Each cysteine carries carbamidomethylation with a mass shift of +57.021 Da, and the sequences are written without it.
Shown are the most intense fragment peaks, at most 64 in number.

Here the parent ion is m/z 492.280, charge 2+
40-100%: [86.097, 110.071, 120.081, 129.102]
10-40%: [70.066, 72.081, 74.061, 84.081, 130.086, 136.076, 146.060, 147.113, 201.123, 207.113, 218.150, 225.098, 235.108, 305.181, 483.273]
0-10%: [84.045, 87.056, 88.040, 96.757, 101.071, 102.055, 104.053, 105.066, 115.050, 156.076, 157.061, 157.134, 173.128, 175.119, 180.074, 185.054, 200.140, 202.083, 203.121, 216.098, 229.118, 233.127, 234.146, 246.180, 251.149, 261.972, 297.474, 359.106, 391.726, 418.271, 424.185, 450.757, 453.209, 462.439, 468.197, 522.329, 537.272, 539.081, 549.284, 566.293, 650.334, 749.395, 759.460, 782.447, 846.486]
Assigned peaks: 147.113 y1 +K, 218.150 y2 +A, 305.181 y3 +S, 759.460 y7, 846.486 y8 +S, 225.098 b2 +HS, 453.209 b4 +LD, 566.293 b5 +L, 129.102 y1-H2O, 130.086 y1-NH3, 200.140 y2-H2O, 201.123 y2-NH3, 483.273 precursor-H2O++, 229.118 internal-LD, 84.081 Imm-K-NH3, 86.097 Imm-L/I, 88.040 Imm-D, 110.071 Imm-H
Candidate: HSLDLLSAK
Confidence in the match: 99%
Other possibilities: nothing close
Mods: none; Theoretical neutral mass: 982.5447 Da; Explained intensity: 55%; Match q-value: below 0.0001; Residues the ladder does not order: L3-D4

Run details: The sample material stems from Trichoplax sp. H2. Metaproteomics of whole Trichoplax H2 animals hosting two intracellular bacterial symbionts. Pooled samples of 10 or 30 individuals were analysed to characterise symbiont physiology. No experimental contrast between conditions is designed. Conditions of this sample: material: whole animals. Digestion was done with trypsin. Mass spectrometer Q Exactive, fragmentation HCD.